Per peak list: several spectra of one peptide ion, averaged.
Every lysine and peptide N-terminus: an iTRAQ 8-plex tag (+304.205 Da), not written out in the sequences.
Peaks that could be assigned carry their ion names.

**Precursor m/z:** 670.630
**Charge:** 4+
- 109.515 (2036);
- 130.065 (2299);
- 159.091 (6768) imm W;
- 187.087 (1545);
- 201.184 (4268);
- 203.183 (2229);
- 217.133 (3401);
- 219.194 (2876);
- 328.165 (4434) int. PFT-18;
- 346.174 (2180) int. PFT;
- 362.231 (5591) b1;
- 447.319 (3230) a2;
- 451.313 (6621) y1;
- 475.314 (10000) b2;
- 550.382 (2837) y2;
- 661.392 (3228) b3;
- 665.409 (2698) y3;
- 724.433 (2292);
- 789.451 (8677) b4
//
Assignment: GLWQPFTALLGDNPSIDVK, probable
Calculated monoisotopic mass: 2678.4893 Da; Explained intensity: 73%; Species: Arabidopsis thaliana

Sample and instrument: Sample origin: Arabidopsis thaliana. Fragmented using HCD.